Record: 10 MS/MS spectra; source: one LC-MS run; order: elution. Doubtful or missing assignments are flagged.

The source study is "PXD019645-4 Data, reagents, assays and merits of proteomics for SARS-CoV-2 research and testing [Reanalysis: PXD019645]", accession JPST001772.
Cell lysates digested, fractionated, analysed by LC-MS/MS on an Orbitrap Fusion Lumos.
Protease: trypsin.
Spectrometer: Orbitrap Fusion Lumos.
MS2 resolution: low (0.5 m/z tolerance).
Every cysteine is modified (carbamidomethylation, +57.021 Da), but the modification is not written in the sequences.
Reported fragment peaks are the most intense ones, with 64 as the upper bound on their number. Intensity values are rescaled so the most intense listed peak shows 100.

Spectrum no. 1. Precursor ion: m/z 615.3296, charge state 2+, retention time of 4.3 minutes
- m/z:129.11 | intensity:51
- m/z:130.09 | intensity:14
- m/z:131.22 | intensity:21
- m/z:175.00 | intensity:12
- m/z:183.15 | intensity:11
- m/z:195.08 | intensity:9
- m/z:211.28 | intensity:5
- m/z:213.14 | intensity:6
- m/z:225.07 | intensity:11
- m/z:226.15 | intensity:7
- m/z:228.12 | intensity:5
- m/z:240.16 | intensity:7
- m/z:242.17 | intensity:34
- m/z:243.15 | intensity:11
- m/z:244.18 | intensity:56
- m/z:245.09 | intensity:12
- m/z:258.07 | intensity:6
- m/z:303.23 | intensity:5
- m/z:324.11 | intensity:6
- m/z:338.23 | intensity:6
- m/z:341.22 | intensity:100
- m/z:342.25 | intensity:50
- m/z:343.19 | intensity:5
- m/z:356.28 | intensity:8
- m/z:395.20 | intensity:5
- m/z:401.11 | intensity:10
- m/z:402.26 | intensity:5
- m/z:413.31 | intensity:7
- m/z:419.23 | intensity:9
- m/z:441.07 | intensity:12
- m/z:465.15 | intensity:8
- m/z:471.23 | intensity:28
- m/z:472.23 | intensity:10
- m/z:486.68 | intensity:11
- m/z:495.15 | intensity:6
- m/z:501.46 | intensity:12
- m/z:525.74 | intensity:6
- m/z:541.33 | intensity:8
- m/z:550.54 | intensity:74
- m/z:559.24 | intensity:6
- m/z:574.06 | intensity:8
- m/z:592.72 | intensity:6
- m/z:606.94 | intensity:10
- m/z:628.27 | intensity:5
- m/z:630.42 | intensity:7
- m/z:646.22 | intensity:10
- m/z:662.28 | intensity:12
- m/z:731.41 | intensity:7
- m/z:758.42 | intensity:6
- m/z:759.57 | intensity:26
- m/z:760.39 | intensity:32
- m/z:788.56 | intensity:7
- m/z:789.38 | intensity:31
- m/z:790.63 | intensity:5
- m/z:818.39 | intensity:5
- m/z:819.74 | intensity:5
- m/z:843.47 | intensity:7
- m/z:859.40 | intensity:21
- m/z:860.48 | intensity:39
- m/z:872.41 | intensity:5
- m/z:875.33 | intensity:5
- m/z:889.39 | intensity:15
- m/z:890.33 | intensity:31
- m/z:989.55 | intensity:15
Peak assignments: 244.18: y2 | 341.22: y3 | 662.28: y6 | 759.57: y7 | 228.12: b2 | 356.28: b3 | 471.23: b4 | 818.39: b7 | 889.39: b8 | 129.11: y1-18 | 324.11: y3-17 | 395.20: y4-17 | 211.28: b2-17 | 338.23: b3-18 | 872.41: b8-17 | 472.23: b4 iso1
Proposed peptides:
1) KVQDPSYAPPK - near certain
Calculated mass: 1228.6452 Da
Bonds covered: 7 of 10
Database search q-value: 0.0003
Order taken from the database: K1-V2, S6-Y7, P10-K11

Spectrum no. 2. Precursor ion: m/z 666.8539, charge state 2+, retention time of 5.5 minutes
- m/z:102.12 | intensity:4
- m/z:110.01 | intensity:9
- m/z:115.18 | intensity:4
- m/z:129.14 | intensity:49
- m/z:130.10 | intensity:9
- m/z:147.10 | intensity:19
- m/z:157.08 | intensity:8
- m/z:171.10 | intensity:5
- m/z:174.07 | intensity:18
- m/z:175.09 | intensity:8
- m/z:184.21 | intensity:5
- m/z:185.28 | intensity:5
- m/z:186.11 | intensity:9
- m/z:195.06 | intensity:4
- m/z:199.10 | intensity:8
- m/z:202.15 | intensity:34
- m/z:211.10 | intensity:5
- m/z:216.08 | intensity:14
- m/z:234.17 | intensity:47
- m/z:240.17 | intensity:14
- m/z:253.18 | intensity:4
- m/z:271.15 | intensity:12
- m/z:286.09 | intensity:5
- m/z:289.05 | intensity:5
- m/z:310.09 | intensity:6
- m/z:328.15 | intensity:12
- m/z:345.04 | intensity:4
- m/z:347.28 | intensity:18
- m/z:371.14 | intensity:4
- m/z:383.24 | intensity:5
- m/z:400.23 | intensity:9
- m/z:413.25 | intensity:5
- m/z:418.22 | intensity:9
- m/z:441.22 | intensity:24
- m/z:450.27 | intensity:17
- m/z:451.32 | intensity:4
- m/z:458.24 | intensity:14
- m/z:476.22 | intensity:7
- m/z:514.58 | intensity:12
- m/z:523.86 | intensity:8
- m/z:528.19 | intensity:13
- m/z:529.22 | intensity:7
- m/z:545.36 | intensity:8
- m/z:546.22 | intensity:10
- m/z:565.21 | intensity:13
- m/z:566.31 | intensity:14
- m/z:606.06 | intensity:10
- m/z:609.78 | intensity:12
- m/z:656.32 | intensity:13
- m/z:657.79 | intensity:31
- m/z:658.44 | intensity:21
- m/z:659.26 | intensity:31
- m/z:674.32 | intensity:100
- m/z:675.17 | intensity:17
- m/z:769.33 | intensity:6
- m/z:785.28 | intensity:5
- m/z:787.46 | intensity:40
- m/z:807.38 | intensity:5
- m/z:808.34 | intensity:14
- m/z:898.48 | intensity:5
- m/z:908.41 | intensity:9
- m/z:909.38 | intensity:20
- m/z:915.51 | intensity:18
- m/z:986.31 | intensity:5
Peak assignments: 147.10: y1 | 234.17: y2 | 347.28: y3 | 476.22: y4 | 674.32: y6 | 787.46: y7 | 915.51: y8 | 566.31: y10^2 | 609.78: y11^2 | 202.15: b2 | 289.05: b3 | 418.22: b4 | 546.22: b5 | 659.26: b6 | 129.14: y1-18 | 216.08: y2-18 | 656.32: y6-18 | 898.48: y8-17 | 184.21: b2-18 | 271.15: b3-18 | 400.23: b4-18 | 528.19: b5-18 | 174.07: a2 | 458.24: y4-18 or y8^2 | 657.79: parent-18^2 | 675.17: y6 iso1
Proposed peptides:
1) NSSEKLPTELSK - near certain
Calculated mass: 1331.6933 Da
Bonds covered: 10 of 11
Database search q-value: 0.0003
Order taken from the database: P7-T8

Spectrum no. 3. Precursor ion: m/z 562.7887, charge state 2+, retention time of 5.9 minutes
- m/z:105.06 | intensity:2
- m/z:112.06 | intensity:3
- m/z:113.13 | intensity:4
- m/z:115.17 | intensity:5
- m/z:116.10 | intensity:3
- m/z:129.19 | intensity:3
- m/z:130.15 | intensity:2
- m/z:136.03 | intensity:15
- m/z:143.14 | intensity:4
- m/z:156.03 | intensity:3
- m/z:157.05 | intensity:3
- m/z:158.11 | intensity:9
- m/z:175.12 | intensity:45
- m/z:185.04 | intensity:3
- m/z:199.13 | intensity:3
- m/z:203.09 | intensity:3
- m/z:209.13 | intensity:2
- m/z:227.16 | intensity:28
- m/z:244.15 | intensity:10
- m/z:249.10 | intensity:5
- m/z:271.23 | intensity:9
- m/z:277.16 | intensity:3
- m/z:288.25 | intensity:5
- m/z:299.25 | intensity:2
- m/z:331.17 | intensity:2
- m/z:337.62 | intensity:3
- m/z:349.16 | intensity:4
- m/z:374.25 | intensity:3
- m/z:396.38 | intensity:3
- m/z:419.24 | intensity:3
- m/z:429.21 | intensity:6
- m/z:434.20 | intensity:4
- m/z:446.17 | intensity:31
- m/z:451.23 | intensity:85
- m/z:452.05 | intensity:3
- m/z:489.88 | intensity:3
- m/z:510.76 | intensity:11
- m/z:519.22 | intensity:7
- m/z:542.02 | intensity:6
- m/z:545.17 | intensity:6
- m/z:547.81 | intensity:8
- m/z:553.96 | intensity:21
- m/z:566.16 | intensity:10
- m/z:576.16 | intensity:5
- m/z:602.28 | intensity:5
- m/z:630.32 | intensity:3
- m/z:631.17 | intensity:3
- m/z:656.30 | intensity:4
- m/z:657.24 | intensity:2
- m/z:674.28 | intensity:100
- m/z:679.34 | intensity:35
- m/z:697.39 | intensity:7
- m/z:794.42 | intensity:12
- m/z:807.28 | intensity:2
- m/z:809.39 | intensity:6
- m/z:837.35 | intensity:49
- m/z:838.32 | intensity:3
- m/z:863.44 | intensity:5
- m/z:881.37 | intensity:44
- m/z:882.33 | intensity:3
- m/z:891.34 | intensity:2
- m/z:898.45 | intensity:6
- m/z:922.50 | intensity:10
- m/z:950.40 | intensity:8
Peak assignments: 175.12: y1 | 288.25: y2 | 451.23: y3 | 566.16: y4 | 679.34: y5 | 794.42: y6 | 881.37: y7 | 519.22: y8^2 | 244.15: b2 | 331.17: b3 | 446.17: b4 | 674.28: b6 | 837.35: b7 | 950.40: b8 | 158.11: y1-17 | 434.20: y3-17 | 863.44: y7-18 | 227.16: b2-17 | 429.21: b4-17 | 656.30: b6-18 | 809.39: a7 | 922.50: a8 | 271.23: y2-17 or b5-18^2 | 510.76: y8-18^2 or y8-17^2 | 553.96: parent-18^2 | 136.03: Y immonium | 452.05: y3 iso1 | 838.32: b7 iso1 | 882.33: y7 iso1
Proposed peptides:
1) SRSDLDYIR - near certain
Calculated mass: 1123.5622 Da
Bonds covered: 8 of 8
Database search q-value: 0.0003
Order taken from the database: none

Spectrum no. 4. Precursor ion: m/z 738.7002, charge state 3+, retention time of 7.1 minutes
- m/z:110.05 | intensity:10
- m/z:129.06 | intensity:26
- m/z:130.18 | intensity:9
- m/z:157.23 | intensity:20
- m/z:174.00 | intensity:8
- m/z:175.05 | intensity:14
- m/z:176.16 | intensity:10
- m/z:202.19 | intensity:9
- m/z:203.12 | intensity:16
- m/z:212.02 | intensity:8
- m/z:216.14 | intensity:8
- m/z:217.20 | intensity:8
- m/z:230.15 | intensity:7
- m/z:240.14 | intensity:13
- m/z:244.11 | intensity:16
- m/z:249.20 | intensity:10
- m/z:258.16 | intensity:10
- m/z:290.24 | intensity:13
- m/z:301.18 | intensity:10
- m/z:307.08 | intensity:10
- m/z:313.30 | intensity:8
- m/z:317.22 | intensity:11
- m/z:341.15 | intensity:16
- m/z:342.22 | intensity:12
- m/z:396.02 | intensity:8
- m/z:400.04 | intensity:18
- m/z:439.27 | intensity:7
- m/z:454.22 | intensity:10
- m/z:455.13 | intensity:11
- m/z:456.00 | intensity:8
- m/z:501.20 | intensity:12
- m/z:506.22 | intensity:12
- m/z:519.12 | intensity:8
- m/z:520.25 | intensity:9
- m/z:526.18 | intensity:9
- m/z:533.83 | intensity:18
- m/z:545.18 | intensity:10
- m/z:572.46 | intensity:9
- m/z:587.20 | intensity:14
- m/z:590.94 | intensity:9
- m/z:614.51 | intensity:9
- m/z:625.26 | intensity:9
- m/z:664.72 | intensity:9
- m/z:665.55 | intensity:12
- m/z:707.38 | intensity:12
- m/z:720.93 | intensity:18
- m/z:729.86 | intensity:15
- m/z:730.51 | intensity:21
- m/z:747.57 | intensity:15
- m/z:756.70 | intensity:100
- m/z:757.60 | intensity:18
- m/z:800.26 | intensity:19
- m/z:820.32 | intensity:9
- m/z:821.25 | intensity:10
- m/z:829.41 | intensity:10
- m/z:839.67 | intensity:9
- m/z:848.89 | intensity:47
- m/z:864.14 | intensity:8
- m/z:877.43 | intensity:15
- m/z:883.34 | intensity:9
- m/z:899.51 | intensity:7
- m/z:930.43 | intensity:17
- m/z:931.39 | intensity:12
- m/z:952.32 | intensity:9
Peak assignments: 244.11: y2 | 301.18: y3 | 829.41: y8 | 930.43: y9 | 756.70: y14^2 | 848.89: y16^2 | 203.12: b2 | 519.12: b5 | 800.26: b8 | 129.06: y1-18 | 501.20: b5-18 | 175.05: a2 | 931.39: y9 iso1
Proposed peptides:
1) SDSQTPSPNEIKTEQSLAGPK - near certain
Calculated mass: 2213.0812 Da
Bonds covered: 8 of 20
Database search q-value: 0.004
Order taken from the database: S1-D2, S3-T5, P6-S7, N9-K12, E14-A18, P20-K21

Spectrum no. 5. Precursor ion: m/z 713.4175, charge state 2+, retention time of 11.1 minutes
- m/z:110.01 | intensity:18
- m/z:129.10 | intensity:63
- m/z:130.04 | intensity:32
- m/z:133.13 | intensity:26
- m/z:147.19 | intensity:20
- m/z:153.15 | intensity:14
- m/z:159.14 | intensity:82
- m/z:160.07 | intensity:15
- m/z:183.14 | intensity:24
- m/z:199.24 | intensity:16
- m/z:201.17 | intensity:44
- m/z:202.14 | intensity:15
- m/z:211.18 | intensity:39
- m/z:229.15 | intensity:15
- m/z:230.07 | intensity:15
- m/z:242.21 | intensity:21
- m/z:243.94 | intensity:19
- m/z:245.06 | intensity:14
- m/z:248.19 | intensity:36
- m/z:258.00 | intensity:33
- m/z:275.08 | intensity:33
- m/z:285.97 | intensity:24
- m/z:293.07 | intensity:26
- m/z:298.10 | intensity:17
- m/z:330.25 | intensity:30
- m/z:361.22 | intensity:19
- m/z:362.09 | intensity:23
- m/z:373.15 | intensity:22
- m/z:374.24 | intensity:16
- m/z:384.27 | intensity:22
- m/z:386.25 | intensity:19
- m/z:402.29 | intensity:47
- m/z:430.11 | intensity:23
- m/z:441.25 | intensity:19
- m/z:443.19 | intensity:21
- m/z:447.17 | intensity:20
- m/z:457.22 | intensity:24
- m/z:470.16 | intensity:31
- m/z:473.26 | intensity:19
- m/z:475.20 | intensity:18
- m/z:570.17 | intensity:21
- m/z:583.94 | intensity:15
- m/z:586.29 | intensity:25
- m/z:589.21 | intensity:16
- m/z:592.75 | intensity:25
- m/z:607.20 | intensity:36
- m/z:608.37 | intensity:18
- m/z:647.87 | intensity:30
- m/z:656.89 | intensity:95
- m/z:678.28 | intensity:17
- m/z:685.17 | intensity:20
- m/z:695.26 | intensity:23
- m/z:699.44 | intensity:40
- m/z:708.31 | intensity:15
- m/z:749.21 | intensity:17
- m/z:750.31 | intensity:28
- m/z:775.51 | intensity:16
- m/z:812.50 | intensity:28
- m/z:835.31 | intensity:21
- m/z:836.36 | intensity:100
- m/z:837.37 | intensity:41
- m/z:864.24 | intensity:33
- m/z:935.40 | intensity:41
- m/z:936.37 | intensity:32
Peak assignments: 473.26: y4 | 699.44: y6 | 812.50: y7 | 242.21: b2 | 384.27: b3-18 or y3-18 | 402.29: y3 or b3 | 586.29: y5 or a5
Proposed peptides:
1) KLCPDLLLAQVR - very likely
Calculated mass: 1424.8174 Da
Bonds covered: 4 of 11
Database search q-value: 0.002
Order taken from the database: K1-L2, C3-D5, A9-R12

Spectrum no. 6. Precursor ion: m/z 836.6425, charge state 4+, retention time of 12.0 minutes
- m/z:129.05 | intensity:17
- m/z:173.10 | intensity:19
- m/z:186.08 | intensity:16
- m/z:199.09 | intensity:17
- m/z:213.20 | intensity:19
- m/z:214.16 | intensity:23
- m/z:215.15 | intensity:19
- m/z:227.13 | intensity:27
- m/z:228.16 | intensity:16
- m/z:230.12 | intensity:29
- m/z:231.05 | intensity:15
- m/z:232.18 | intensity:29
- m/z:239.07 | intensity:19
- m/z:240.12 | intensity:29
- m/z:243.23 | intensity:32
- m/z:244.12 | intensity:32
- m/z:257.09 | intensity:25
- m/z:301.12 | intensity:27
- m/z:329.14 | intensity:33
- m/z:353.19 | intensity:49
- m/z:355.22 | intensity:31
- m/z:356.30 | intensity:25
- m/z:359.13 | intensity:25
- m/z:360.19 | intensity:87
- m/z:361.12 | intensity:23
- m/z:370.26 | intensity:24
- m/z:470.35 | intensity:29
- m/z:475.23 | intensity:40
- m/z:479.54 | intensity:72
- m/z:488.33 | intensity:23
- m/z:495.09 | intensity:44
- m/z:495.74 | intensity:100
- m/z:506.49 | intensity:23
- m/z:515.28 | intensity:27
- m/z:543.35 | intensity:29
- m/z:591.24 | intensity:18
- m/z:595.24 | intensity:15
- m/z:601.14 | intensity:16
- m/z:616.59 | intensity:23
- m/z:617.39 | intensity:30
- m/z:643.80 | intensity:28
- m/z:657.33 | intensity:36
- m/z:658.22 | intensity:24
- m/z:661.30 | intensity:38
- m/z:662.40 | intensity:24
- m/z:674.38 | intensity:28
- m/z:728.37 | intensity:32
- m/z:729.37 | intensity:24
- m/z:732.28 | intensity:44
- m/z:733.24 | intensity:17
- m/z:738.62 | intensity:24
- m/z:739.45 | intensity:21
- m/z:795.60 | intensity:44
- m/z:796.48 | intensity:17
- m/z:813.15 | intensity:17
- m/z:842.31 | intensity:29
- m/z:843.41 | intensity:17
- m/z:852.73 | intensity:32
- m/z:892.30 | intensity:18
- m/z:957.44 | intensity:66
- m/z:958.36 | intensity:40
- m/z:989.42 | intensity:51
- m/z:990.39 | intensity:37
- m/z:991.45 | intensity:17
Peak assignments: 232.18: y2 | 360.19: y3 | 475.23: y4 | 661.30: y6 | 732.28: y7 | 892.30: y8 | 989.42: y9 | 674.38: y13^2 | 795.60: y15^2 | 543.35: b5 | 657.33: b6 | 329.14: b6^2 | 728.37: b7 | 842.31: b8 | 957.44: b9 | 479.54: b9^2 | 643.80: b12^2 | 515.28: a5 | 361.12: y3 iso1 | 733.24: y7 iso1 | 843.41: b8 iso1 | 958.36: b9 iso1 | 990.39: y9 iso1
Proposed peptides:
1) LRDSANANDVETVQQLLEDGADPCAADDKGR - near certain
Calculated mass: 3342.5382 Da
Bonds covered: 15 of 30
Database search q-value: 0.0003
Order taken from the database: L1-A5, V10-T12, V13-L16, L17-E18, D19-D22, A26-D27, G30-R31

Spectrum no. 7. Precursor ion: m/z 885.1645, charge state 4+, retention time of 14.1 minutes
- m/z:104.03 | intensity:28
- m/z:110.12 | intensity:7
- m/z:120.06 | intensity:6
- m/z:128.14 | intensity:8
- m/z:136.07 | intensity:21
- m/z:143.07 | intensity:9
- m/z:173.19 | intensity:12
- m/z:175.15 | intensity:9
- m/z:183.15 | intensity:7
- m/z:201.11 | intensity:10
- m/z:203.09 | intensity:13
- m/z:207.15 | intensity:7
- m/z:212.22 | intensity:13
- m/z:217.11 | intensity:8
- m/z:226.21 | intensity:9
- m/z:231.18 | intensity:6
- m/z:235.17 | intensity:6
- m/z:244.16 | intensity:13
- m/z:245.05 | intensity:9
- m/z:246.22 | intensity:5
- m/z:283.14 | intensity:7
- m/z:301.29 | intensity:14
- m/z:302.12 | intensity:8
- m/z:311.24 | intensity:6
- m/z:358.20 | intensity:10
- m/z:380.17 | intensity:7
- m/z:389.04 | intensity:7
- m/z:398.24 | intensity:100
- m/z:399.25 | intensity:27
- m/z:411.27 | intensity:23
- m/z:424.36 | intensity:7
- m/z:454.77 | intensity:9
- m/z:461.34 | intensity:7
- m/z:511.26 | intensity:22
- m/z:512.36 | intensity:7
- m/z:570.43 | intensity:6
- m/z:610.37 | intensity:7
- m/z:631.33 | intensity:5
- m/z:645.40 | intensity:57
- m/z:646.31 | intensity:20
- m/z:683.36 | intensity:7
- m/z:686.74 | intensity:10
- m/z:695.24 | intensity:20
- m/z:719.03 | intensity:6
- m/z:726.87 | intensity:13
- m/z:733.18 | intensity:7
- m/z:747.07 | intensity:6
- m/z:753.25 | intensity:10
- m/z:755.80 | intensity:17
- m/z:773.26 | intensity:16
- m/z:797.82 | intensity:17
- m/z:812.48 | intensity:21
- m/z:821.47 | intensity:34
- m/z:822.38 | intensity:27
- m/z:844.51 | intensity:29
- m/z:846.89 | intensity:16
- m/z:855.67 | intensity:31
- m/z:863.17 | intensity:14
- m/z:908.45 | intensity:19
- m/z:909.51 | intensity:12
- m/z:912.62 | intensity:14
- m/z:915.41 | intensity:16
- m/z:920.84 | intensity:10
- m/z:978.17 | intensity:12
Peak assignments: 175.15: y1 | 645.40: y5 | 844.51: y7 | 915.41: y8 | 908.45: y15^2 | 201.11: b2 | 183.15: b2-18 | 173.19: a2 | 104.03: M immonium | 110.12: H immonium | 120.06: F immonium | 136.07: Y immonium | 646.31: y5 iso1
Proposed peptides:
1) VTMDDFLTAHHEMGHIQYDM[Oxidation]AYAAQPFLLR - toss-up
2) VTMDDFLTAHHEM[Oxidation]GHIQYDMAYAAQPFLLR - long shot
3) VTM[Oxidation]DDFLTAHHEMGHIQYDMAYAAQPFLLR - long shot

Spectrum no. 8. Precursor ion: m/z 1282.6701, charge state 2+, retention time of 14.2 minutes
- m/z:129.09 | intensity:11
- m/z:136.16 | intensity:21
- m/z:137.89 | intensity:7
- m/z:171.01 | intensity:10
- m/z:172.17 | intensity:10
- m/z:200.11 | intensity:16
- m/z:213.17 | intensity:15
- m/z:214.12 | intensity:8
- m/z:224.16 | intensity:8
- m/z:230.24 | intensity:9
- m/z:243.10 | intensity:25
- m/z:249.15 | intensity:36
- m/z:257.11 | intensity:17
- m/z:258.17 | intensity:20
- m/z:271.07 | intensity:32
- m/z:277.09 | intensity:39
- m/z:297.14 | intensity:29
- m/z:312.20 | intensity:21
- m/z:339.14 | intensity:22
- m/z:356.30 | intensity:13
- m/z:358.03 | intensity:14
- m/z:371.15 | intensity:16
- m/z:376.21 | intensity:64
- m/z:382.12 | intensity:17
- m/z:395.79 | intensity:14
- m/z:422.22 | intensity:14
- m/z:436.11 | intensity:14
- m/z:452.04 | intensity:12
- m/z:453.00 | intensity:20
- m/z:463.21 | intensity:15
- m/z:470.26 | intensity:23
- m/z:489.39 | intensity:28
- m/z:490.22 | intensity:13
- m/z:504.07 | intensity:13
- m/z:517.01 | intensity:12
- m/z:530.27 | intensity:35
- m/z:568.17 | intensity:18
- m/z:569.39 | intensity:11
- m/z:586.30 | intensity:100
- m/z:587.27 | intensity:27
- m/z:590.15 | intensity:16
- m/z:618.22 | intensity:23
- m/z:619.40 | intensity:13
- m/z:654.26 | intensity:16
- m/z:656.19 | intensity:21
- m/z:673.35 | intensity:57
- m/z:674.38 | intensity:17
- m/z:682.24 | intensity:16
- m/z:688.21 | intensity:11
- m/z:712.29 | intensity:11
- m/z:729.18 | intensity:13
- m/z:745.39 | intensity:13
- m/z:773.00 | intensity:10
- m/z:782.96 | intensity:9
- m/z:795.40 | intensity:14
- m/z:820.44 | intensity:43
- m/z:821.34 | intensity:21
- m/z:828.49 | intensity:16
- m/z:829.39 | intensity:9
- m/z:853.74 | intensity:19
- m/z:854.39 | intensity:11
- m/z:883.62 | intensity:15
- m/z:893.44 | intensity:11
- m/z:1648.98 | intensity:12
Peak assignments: 489.39: y4 | 586.30: y5 | 673.35: y6 | 820.44: y7 | 1648.98: y16 | 277.09: b2 | 490.22: b4 | 618.22: b6 | 129.09: y1-18 | 257.11: y2-18 | 258.17: y2-17 | 530.27: b5-17 | 828.49: b8-17 | 249.15: a2 | 376.21: y3 or b3 | 136.16: Y immonium | 587.27: y5 iso1 | 674.38: y6 iso1 | 821.34: y7 iso1 | 829.39: b8-17 iso1
Proposed peptides:
1) LYVNGAQVATSGEQVGGIFSPLTQK - very likely
Calculated mass: 2563.3282 Da
Bonds covered: 8 of 24
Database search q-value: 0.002
Order taken from the database: L1-Y2, V3-N4, G5-A6, Q7-A9, T10-I18, L22-K25

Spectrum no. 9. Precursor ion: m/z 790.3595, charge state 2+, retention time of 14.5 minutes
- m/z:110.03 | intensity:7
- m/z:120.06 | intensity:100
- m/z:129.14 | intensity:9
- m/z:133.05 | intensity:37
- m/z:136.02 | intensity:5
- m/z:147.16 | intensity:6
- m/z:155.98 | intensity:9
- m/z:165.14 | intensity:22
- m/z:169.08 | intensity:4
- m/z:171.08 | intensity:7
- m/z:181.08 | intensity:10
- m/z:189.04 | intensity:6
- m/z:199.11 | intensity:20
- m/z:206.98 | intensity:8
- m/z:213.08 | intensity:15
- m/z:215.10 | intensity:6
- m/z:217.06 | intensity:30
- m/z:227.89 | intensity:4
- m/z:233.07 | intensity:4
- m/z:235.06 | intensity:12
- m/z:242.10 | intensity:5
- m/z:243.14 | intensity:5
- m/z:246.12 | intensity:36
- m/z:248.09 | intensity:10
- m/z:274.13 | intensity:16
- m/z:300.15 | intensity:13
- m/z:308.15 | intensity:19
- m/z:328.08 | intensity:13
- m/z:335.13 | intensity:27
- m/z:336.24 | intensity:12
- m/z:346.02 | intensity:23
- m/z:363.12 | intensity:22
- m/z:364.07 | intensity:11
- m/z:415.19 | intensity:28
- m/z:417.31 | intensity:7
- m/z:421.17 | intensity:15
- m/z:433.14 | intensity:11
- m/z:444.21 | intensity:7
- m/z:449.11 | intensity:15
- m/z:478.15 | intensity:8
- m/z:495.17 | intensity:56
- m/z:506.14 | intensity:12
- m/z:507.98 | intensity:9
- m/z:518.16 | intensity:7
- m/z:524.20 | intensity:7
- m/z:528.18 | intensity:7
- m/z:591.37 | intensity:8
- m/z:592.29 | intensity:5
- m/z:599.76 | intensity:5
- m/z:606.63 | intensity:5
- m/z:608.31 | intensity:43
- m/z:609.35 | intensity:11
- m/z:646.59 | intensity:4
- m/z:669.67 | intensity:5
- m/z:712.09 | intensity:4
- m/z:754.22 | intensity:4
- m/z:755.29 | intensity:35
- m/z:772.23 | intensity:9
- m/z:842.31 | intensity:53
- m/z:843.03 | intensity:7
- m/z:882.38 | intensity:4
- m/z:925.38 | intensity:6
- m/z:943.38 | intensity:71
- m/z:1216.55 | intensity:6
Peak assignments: 147.16: y1 | 248.09: y2 | 335.13: y3 | 495.17: y4 | 608.31: y5 | 755.29: y6 | 842.31: y7 | 943.38: y8 | 1216.55: y10 | 217.06: b2 | 364.07: b3 | 524.20: b4 | 129.14: y1-18 | 478.15: y4-17 | 591.37: y5-17 | 925.38: y8-18 | 599.76: y10-18^2 | 199.11: b2-18 | 346.02: b3-18 | 506.14: b4-18 | 189.04: a2 | 120.06: F immonium | 609.35: y5 iso1
Proposed peptides:
1) ESFCITSFLCSTK - near certain
Calculated mass: 1578.7058 Da
Bonds covered: 11 of 12
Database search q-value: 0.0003
Order taken from the database: E1-S2

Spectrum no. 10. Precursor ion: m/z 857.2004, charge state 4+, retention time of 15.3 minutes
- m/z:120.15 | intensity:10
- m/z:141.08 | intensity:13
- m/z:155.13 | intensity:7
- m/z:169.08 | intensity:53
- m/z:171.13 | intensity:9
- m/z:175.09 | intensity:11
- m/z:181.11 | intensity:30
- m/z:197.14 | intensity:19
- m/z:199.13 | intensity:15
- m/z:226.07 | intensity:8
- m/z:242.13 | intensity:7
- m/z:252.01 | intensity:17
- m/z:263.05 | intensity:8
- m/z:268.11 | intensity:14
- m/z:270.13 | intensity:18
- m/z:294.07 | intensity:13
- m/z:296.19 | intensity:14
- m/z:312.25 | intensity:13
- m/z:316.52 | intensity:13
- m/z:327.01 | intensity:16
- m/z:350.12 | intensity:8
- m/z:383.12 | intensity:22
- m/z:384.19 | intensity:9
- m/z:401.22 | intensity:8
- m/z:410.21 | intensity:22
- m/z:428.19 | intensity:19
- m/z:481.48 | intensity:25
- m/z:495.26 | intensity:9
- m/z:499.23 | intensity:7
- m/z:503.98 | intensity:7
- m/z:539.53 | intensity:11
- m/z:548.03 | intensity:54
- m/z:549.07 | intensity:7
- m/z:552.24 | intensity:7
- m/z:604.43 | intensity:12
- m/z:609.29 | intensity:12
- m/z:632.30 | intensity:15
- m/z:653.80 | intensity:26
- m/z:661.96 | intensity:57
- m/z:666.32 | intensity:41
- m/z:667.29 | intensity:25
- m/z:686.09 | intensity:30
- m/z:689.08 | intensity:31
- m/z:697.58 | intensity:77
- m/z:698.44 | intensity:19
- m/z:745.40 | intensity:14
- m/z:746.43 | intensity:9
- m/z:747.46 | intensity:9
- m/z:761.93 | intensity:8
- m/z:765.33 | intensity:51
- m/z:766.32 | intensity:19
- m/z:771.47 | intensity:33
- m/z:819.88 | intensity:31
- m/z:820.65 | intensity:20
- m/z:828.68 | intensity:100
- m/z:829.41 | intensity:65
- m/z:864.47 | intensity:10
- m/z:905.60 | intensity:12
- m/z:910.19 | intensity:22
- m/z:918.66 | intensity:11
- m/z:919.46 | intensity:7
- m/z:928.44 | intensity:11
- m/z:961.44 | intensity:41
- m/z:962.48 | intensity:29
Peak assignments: 175.09: y1 | 552.24: y4 | 609.29: y5 | 666.32: y6 | 765.33: y7 | 383.12: y7^2 | 864.47: y8 | 961.44: y9 | 495.26: b4 | 632.30: b5 | 316.52: b5^2 | 745.40: b6 | 548.03: b9^2 | 661.96: b11^2 | 697.58: b12^2 | 268.11: b2-17 | 828.68: b14^2 or y17-18^2 | 120.15: F immonium | 746.43: b6 iso1 | 766.32: y7 iso1
Proposed peptides:
1) QRPIHLSFDIDAFDPTLAPATGTPVVGGLTYR - near certain
Calculated mass: 3424.7779 Da
Bonds covered: 13 of 31
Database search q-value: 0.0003
Order taken from the database: Q1-I4, S7-D9, I10-D11, F13-T23, L29-Y31